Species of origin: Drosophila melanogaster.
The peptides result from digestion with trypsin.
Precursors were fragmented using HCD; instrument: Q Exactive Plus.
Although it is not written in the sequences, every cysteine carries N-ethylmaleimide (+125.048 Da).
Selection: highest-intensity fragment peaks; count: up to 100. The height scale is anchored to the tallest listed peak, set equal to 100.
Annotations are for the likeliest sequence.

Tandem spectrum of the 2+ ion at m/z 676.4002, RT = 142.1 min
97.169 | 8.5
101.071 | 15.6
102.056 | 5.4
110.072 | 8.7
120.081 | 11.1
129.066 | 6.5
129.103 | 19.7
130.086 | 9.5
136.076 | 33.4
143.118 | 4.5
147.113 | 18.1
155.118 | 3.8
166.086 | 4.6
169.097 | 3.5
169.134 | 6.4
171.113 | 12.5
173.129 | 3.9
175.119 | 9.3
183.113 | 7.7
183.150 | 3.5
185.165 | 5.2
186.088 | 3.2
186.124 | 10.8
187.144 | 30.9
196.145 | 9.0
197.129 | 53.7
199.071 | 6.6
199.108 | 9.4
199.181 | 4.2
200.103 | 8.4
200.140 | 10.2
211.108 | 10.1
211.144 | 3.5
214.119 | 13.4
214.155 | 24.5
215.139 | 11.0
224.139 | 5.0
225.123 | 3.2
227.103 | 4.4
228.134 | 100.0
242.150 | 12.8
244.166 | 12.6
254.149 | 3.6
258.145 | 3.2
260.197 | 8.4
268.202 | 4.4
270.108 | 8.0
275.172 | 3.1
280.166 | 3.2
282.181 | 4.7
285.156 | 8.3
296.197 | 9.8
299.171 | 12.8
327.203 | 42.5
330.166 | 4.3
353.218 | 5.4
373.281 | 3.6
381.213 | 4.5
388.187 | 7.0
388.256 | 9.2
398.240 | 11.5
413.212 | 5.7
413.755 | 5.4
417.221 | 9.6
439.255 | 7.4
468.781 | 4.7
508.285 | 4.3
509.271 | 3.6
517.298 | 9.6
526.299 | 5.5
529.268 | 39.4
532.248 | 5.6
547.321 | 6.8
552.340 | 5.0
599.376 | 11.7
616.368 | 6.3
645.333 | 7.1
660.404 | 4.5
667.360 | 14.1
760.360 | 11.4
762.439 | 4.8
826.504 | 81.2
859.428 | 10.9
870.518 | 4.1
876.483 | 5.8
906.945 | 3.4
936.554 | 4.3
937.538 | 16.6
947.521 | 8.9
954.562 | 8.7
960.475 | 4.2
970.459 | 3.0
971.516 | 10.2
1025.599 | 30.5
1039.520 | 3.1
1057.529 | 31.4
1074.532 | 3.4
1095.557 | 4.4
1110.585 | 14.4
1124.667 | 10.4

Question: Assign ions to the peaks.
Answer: 228.134 (b2), 826.504 (y7), 327.203 (b3), 1025.599 (y9), 129.103 (y1-H2O), 147.113 (y1), 937.538 (y8-NH3), 101.071 (imm Q), 299.171 (internal VAQ), 398.240 (b4), 1124.667 (y10), 200.140 (a2), 211.108 (b2-NH3), 517.298 (y4), 130.086 (y1-NH3), 388.256 (y3), 947.521 (b9-NH3), 954.562 (y8), 285.156 (internal NVA), 439.255 (internal PLVE), 616.368 (y5), 413.212 (internal NVAQ), 526.299 (b5), 413.755 (y7++), 102.056 (imm E), 552.340 (internal PLVEL), 468.781 (y8-H2O++), 381.213 (b4-NH3), 936.554 (y8-H2O), 508.285 (b5-H2O), 509.271 (b5-NH3), 258.145 (y2-NH3), 275.172 (y2)

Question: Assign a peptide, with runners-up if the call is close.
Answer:
- INVAQPLVELQK: very high

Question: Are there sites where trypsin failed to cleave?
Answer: None present.

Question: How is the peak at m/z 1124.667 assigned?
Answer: The peak at m/z 1124.667 is assigned to y10, which represents the last 10 residues (VAQPLVELQK), charge 1+.